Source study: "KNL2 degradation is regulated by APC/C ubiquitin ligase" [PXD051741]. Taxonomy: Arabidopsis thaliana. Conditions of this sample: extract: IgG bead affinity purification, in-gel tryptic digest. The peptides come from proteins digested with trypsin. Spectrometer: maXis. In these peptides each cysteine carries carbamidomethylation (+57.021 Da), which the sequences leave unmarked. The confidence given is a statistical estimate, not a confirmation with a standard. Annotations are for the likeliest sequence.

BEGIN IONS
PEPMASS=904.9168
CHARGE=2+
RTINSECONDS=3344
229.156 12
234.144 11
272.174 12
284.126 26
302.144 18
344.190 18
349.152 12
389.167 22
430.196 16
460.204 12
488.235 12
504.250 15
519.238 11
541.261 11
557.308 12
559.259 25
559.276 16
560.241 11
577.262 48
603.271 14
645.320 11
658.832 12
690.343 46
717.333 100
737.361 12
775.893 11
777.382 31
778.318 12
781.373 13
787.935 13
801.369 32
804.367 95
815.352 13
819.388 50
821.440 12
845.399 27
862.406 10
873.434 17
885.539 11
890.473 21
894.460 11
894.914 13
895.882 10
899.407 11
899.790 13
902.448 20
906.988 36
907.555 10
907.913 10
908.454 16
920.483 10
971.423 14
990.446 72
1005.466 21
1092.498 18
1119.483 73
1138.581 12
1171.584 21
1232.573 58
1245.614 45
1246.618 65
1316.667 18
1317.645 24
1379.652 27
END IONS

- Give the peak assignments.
  272.174: y2; 519.238: y4; 717.333: y6; 804.367: y7; 990.446: y8; 1119.483: y9; 560.241: y9^2; 1232.573: y10; 1379.652: y11; 430.196: b4; 577.262: b5; 690.343: b6; 819.388: b7; 1005.466: b8; 1092.498: b9; 284.126: b3-18; 801.369: b7-18

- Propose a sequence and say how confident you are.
  DSVQFIEWSPTSCPR, confident

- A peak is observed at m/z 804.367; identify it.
  At m/z 804.367 the ion is y7, which denotes the last 7 residues (SPTSCPR), charge 1+.

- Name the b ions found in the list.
  b4, b5, b6, b7, b8 and b9.